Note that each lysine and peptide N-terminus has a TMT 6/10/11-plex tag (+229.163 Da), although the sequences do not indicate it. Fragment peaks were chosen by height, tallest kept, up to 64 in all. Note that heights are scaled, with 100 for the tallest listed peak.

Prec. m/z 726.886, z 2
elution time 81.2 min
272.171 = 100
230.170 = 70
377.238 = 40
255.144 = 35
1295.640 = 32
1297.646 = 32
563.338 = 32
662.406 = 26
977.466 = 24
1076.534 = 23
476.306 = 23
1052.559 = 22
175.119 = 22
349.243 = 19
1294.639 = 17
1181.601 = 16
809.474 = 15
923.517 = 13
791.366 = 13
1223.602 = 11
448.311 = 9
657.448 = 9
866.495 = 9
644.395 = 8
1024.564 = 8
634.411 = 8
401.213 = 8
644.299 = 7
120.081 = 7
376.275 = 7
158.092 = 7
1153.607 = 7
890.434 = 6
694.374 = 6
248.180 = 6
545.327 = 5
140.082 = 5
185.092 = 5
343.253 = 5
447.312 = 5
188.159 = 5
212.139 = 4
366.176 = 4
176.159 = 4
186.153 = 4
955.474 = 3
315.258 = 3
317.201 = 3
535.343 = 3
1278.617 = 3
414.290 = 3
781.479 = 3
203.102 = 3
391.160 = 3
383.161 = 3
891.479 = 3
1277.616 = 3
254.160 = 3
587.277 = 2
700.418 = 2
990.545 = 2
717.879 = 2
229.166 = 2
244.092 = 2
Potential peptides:
1. FVSVFGGEEPR | 99%
Theoretical neutral mass: 1451.7612 Da; Backbone bonds with an ion: 10 of 10; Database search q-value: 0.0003; From protein: High affinity cAMP-specific and IBMX-insensitive 3',5'-cyclic phosphodiesterase 8 (Pde8, Q6NNF2); Position in protein: 766-776; Neutral mass: 1451.757 Da; Order taken from the database: none
Annotation: {"120.081": "F immonium", "158.092": "y1-17", "175.119": "y1", "230.170": "tag ion", "244.092": "GGE internal", "254.160": "y2-18", "255.144": "y2-17", "272.171": "y2", "349.243": "a1", "377.238": "b1", "391.160": "FGGE internal", "401.213": "y3", "448.311": "a2", "476.306": "b2", "535.343": "a3", "545.327": "b3-18", "563.338": "b3", "587.277": "y5", "634.411": "a4", "644.299": "y6", "644.395": "b4-18", "662.406": "b4", "717.879": "p-18^2+", "781.479": "a5", "791.366": "y7", "809.474": "b5", "866.495": "b6", "890.434": "y8", "923.517": "b7", "977.466": "y9", "1024.564": "a8", "1052.559": "b8", "1076.534": "y10", "1153.607": "a9", "1181.601": "b9"}

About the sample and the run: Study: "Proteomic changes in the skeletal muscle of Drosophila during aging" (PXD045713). Source species: Drosophila melanogaster. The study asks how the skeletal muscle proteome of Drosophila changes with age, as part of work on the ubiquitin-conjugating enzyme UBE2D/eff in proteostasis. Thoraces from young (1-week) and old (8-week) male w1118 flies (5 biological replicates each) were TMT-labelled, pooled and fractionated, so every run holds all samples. Sample details: run type: fraction series; strain: w1118; material: thorax (skeletal muscle), male; mixed conditions: age 1 week and 8 weeks; fraction: 3. The peptides result from digestion with trypsin. Data were collected with HCD fragmentation on Orbitrap Fusion.